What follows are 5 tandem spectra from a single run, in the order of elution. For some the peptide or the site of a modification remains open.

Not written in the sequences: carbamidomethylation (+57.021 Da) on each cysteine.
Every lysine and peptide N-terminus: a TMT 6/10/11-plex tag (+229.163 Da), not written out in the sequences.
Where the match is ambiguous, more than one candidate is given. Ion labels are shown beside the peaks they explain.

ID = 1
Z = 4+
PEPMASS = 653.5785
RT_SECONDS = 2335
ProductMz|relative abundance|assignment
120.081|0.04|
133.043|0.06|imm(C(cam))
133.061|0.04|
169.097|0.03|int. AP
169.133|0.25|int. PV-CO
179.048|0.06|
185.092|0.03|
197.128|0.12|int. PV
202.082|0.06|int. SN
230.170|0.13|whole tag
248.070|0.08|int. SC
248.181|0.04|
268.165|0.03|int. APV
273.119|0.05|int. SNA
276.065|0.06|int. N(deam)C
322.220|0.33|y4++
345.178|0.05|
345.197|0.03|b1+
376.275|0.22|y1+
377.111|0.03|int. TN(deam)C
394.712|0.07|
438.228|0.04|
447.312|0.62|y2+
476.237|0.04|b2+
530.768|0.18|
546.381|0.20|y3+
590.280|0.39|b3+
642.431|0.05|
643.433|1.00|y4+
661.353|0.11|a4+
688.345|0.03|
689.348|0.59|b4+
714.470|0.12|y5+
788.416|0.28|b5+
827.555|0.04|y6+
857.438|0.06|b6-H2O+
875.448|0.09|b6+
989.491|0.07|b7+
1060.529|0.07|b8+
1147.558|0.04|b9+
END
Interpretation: DMNVVSNASCTTN(deam)CLAPVAK
Confidence: 85%
Runners-up: DMNVVSNASCTTNCLAPVAK picked at isotope +1, probability 5%
Deamidation and a 13C precursor both add about 1 Da.
PTMs: deamidation on N13

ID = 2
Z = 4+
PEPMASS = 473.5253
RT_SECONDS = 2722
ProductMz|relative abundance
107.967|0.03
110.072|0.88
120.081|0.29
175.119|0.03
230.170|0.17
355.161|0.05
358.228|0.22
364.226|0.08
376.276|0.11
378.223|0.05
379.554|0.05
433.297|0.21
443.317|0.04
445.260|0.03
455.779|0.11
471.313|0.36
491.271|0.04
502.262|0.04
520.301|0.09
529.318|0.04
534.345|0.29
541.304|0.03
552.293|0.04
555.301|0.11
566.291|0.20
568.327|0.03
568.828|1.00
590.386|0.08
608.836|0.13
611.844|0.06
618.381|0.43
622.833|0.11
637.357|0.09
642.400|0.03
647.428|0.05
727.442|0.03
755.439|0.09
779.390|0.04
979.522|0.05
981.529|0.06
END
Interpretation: no confident match

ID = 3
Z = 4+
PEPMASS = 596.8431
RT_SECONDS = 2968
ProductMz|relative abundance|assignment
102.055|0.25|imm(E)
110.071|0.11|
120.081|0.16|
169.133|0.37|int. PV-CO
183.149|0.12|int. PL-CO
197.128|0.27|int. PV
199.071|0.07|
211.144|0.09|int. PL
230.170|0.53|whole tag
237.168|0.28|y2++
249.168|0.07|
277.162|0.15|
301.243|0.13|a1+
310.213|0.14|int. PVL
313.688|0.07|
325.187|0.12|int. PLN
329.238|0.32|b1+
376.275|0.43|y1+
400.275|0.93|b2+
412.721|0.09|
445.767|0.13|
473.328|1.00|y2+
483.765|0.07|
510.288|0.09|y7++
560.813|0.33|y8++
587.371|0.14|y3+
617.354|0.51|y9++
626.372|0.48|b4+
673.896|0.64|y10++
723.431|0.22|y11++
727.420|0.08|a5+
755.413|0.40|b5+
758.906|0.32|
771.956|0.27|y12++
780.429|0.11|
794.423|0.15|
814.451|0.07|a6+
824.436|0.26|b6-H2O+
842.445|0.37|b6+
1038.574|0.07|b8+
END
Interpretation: VAPEESPVLLTEAPLNPK, carrying a sodium ion in place of a proton (+21.982 Da) at an undetermined site
Confidence: 90%

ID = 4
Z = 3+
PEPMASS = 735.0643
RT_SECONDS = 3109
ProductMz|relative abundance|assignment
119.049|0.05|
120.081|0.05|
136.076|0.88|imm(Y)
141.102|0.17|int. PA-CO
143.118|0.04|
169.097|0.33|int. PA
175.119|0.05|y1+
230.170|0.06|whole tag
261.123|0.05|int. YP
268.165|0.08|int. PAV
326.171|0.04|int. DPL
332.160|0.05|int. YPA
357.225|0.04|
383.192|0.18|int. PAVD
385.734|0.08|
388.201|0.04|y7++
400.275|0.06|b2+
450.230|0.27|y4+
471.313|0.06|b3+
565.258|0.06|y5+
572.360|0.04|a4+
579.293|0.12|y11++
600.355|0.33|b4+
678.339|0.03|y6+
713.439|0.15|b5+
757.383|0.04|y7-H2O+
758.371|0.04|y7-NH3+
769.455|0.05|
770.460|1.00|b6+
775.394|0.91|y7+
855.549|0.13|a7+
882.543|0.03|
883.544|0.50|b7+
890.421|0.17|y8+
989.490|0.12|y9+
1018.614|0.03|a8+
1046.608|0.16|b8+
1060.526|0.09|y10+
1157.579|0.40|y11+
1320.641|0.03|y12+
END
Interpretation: GIAELGIYPAVDPLDSTSR
Confidence: 75%
Runners-up: other, probability 25%

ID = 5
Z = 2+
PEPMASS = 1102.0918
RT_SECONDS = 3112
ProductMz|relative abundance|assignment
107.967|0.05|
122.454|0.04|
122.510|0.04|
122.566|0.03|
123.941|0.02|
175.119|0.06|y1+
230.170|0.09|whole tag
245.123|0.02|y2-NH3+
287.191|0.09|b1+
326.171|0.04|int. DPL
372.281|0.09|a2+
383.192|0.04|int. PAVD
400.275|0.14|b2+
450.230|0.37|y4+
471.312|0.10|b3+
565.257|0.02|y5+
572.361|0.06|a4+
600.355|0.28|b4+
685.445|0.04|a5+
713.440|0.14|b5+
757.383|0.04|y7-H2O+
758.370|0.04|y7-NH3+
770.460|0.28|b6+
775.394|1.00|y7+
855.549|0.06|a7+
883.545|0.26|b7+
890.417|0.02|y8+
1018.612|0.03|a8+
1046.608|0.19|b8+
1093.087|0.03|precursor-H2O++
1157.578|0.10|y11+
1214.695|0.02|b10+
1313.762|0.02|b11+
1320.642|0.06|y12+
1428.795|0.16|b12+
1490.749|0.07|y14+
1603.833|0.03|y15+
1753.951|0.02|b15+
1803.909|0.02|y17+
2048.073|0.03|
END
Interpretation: GIAELGIYPAVDPLDSTSR
Confidence: 75%
Runners-up: other, probability 25%

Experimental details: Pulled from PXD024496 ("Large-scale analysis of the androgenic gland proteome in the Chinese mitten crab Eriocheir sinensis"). Derived from Eriocheir sinensis. Androgenic glands ground in liquid nitrogen, sonicated in lysis buffer, proteins digested; peptides likely fractionated and analysed by LC-MS/MS on a Q Exactive HF. Recorded for this sample: material: androgenic gland. Protease for the digest: trypsin. The peptide ions were fragmented by HCD; the mass spectrometer was Q Exactive HF.